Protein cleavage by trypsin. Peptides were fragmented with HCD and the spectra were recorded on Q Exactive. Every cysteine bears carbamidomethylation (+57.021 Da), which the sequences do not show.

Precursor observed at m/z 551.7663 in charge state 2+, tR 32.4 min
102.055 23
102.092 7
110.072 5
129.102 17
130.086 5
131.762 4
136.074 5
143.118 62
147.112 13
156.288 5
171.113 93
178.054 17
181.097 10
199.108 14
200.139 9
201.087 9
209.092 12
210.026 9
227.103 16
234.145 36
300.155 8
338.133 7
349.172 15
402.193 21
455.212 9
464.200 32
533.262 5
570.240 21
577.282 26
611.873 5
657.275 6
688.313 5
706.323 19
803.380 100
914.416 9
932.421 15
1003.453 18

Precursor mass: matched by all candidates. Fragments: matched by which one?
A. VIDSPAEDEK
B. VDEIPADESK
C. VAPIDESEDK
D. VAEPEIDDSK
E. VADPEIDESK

Pick D, VAEPEIDDSK. Ion types: b and y; matched: 3 for A, 3 for B, 4 for C, 12 for D and 5 for E.

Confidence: 99%
Peaks accounted for: {"147.112": "y1", "234.145": "y2", "349.172": "y3", "464.200": "y4", "577.282": "y5", "706.323": "y6", "803.380": "y7", "402.193": "y7^2+", "932.421": "y8", "1003.453": "y9", "171.113": "b2", "300.155": "b3", "129.102": "y1-18", "130.086": "y1-17", "688.313": "y6-18", "914.416": "y8-18", "143.118": "a2", "199.108": "int. EP-28", "201.087": "int. AE", "209.092": "int. EP-18", "227.103": "int. EP", "455.212": "int. PEID", "570.240": "int. PEIDD", "657.275": "int. PEIDDS", "102.055": "immonium E"}